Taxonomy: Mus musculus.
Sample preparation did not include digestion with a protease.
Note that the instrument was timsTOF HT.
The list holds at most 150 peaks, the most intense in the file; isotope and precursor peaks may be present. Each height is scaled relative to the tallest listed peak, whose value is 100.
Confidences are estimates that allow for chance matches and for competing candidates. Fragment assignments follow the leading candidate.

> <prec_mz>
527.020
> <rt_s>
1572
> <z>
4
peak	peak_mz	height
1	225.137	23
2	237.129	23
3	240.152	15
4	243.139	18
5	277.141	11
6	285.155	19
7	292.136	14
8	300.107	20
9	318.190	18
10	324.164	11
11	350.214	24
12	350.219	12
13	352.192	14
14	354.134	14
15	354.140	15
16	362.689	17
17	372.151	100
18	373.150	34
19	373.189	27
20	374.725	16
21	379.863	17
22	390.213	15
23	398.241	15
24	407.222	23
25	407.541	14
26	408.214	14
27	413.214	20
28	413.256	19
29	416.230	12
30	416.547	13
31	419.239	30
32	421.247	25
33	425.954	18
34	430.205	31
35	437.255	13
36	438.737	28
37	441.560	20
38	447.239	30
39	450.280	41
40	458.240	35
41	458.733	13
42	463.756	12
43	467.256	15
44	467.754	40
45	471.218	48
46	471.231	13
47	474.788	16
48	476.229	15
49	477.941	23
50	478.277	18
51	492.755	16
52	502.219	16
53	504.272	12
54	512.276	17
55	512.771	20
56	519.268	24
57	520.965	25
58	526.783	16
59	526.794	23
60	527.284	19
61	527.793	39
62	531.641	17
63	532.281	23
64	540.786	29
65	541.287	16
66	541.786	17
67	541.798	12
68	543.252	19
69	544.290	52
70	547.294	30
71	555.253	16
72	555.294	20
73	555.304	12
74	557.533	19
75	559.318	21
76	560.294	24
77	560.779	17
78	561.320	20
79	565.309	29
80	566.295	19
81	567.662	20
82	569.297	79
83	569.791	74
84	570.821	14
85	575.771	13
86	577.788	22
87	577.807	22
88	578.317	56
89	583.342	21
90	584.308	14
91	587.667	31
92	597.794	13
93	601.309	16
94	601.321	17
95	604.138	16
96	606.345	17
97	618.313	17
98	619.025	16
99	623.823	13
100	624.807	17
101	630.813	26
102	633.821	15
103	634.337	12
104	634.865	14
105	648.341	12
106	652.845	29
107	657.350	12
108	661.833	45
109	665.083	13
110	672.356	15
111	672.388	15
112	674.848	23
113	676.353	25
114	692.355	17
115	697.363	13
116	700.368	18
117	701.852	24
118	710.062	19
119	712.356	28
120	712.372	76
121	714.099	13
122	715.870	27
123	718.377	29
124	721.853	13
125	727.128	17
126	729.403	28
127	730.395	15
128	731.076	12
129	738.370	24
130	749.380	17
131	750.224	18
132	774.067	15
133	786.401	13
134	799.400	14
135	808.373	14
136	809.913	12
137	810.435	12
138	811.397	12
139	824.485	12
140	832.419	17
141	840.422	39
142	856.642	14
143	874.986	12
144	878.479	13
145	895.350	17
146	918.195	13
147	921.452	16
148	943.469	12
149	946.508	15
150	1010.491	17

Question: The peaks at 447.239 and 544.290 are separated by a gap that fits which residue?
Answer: A residue mass of 97.053, that of proline (P), matches the observed gap of 97.051.

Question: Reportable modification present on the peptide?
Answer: The answer is no.

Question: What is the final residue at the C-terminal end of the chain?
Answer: Glutamate, E.

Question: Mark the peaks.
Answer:
  372.151 y3 +HSE
  471.218 y4 +V
  584.308 y5 +L
  712.356 y7 +GA
  840.422 y9 +GA
  390.213 b3 +KNF
  447.239 b4 +G
  544.290 b5 +P
  672.388 b6 +K
  729.403 b7 +G
  438.737 b8²⁺ +F
  467.256 b9²⁺ +G
  540.786 b10²⁺ +F
  569.297 b11²⁺ +G
  379.863 b11³⁺
  661.833 b13²⁺ +QG
  441.560 b13³⁺
  697.363 b14²⁺ +A
  354.140 y3-H2O
  566.295 y5-H2O
  476.229 y10-NH3²⁺
  577.788 y12-H2O²⁺
  225.137 b2-H2O
  373.189 b3-NH3
  430.205 b4-NH3
  712.372 b7-NH3
  458.240 b9-H2O²⁺
  458.733 b9-NH3²⁺
  532.281 b10-NH3²⁺
  560.294 b11-H2O²⁺
  560.779 b11-NH3²⁺
  624.807 b12-NH3²⁺
  419.239 a4
  324.164 int. VHS
  350.219 int. LVH
  634.337 int. PKGFGF
  541.287 b10²⁺+i
  541.786 b10²⁺+2i

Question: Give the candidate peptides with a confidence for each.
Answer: KNFGPKGFGFGQGAGALVHSE, 99%

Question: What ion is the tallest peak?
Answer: m/z 372.151: y3, the last 3 residues (HSE), charge 1+.

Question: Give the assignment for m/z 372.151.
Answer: The peak at m/z 372.151 comes from y3, that is, the last 3 residues (HSE), charge 1+.

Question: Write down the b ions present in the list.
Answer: b3, b4, b5, b6, b7, b8, b9, b10, b11, b13 and b14.